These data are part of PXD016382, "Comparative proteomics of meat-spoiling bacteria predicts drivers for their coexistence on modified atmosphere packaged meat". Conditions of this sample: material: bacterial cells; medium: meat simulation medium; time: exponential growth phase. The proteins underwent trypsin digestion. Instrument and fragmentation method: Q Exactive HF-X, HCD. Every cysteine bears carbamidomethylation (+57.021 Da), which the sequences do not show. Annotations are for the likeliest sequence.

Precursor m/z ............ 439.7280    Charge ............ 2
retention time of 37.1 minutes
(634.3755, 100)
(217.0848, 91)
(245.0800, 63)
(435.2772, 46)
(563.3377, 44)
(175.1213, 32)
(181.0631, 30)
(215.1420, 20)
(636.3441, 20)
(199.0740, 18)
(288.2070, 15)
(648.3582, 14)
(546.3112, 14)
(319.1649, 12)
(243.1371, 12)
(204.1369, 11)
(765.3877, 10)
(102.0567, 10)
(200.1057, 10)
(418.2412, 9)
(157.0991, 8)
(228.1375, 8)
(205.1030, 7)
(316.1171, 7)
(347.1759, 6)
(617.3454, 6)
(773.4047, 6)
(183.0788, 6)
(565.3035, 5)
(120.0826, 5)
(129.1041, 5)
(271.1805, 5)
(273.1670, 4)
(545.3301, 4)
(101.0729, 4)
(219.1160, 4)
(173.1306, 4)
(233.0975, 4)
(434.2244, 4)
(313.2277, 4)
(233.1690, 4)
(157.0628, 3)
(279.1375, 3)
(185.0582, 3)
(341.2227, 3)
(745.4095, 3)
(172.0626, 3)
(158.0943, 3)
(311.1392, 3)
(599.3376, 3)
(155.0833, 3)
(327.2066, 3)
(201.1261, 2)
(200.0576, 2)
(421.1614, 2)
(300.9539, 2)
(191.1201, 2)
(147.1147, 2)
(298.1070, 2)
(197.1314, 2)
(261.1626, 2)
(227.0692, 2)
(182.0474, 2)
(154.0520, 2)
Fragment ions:
175.1213 y1
288.2070 y2
435.2772 y3
563.3377 y4
634.3755 y5
245.0800 b2
316.1171 b3
158.0943 y1-NH3
271.1805 y2-NH3
545.3301 y4-H2O
546.3112 y4-NH3
617.3454 y5-NH3
745.4095 y6-H2O
227.0692 b2-H2O
298.1070 b3-H2O
217.0848 a2
200.1057 int AQ
233.1690 int FI-CO
261.1626 int FI
347.1759 int AQF
101.0729 imm. Q
102.0567 imm. E
120.0826 imm. F
Proposed peptide: DEAQFIR
Confidence: 99%
Modified residues: none; Monoisotopic mass: 877.4294 Da; Precursor error: +13.7 ppm; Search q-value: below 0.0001; Source protein: Inosine-5'-monophosphate dehydrogenase (guaB, A0A2R8A4L3); Taxon: Carnobacterium divergens; Precursor neutral mass: 877.441 Da; Order not shown by the fragments: D1-E2
Likely co-fragmented peptide: IEAFVDGK (2+), giving y1 147.1147, y2 204.1369, b2 243.1371, y3 319.1649, y5 565.3035, y6 636.3441, y7 765.3877